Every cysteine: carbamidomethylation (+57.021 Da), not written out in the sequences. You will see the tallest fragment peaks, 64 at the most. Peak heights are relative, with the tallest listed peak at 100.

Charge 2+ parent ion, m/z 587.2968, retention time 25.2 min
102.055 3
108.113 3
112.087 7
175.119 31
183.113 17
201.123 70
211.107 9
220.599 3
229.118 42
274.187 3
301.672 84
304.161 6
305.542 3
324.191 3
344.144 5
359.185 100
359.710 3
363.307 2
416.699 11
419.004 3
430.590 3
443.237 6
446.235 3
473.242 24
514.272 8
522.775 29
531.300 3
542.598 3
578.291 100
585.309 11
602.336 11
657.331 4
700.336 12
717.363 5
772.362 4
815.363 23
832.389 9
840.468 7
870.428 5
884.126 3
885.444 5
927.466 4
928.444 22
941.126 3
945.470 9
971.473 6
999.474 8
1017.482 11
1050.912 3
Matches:
1) EVLDDAARER (confidence 99%)
Mods: none; Precursor error: +0.4 ppm; Share of listed intensity explained: 89%; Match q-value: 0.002; Residues whose order the peaks leave open: A7-R8
Fragment assignments:
102.055 3 a1
108.113 3 ?
112.087 7 R-NH3 immonium
175.119 31 y1
183.113 17 ?
201.123 70 a2
211.107 9 b2-H2O
220.599 3 ?
229.118 42 b2
274.187 3 ?
301.672 84 y5++
304.161 6 y2
305.542 3 ?
324.191 3 b3-H2O
344.144 5 internal LDD
359.185 100 y6++
359.710 3 ?
363.307 2 ?
416.699 11 y7++
419.004 3 ?
430.590 3 ?
443.237 6 y3-NH3
446.235 3 ?
473.242 24 y8++
514.272 8 y4-NH3
522.775 29 y9++
531.300 3 y4
542.598 3 ?
578.291 100 prec-H2O++
585.309 11 y5-NH3
602.336 11 y5
657.331 4 ?
700.336 12 y6-NH3
717.363 5 y6
772.362 4 ?
815.363 23 y7-NH3
832.389 9 y7
840.468 7 ?
870.428 5 b8
884.126 3 ?
885.444 5 ?
927.466 4 y8-H2O
928.444 22 y8-NH3
941.126 3 ?
945.470 9 y8
971.473 6 a9
999.474 8 b9
1017.482 11 ?
1050.912 3 ?

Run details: Proteolysis: trypsin. Run on Q Exactive, fragmented with HCD.